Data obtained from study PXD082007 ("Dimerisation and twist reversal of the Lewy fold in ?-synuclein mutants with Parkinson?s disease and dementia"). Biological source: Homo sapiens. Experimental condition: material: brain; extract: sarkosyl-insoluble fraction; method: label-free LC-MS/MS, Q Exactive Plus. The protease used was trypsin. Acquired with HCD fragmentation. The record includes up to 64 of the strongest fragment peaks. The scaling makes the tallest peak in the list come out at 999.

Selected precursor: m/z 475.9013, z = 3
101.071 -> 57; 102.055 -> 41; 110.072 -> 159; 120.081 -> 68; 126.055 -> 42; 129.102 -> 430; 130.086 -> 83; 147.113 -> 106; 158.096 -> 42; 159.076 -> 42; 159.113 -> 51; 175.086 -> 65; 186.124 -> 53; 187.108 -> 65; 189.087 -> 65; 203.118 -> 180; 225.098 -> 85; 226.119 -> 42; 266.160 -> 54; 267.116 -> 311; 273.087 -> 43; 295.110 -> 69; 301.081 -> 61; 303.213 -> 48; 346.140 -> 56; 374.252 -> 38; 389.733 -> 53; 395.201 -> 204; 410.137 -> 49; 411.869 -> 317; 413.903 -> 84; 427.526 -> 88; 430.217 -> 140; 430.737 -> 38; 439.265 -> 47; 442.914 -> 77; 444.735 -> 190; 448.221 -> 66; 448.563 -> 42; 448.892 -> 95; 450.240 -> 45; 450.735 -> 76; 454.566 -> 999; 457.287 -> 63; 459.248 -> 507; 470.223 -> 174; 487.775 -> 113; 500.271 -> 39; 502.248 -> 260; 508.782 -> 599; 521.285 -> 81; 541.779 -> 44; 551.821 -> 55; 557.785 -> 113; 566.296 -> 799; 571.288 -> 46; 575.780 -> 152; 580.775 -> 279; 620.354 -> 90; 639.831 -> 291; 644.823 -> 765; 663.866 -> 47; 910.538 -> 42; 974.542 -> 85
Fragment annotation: {"147.113": "y1", "303.213": "y2", "430.737": "y7 2+", "459.248": "y8 2+", "508.782": "y9 2+", "566.296": "y10 2+", "639.831": "y11 2+", "295.110": "b2", "410.137": "b3", "129.102": "y1-H2O", "130.086": "y1-NH3", "450.240": "y8-H2O 2+", "450.735": "y8-NH3 2+", "500.271": "y9-NH3 2+", "557.785": "y10-NH3 2+", "346.140": "b3-CH4SO", "267.116": "a2", "454.566": "p-CH4SO 3+", "470.223": "p-NH3 3+", "101.071": "imm(Q)", "102.055": "imm(E)", "120.081": "imm(F)"}
Putative peptide: M[Oxidation]FDVGGQRSERK
ID confidence: 0.99
PTMs: oxidation on M1; Precursor mass error: -0.7 ppm; Cleavages seen: 7 of 11; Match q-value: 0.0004; Residues whose order the peaks leave open: G6-E10